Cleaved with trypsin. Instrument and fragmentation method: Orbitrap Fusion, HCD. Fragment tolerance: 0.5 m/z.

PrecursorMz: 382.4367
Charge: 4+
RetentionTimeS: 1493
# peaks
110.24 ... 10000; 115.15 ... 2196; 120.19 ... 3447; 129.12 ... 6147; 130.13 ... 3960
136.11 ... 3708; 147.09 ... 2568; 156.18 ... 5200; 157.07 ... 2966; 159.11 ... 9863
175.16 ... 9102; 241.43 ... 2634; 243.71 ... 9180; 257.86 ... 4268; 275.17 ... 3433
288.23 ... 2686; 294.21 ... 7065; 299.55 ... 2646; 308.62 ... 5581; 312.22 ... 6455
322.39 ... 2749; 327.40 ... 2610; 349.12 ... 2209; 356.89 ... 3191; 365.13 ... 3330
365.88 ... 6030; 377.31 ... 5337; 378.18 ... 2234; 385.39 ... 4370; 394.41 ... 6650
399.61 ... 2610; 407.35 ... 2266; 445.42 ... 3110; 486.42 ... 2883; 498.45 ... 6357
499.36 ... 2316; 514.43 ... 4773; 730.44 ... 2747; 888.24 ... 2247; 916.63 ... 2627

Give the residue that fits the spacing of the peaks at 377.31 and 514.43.
Peak-to-peak difference 137.12; matches histidine (H), residue mass 137.06.

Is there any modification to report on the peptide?
No, nothing to report.

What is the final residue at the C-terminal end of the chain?
The residue is arginine (R).

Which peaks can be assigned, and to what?
  175.16 y1 +R
  312.22 y2 +H
  498.45 y3 +W
  399.61 y6 2+ +GEI
  377.31 b3 +RYG
  514.43 b4 +H
  257.86 b4 2+
  322.39 b5 2+ +E
  730.44 b6 +S
  365.88 b6 2+
  394.41 b7 2+ +G
  916.63 b8 +E
  294.21 y2-H2O
  129.12 a1
  349.12 a3
  486.42 a4
  110.24 immonium H
  136.11 immonium Y
  159.11 immonium W
  499.36 y3 isotope

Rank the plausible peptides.
RYGHESGEIWHR
Match confidence: very strong
Other possibilities: nothing close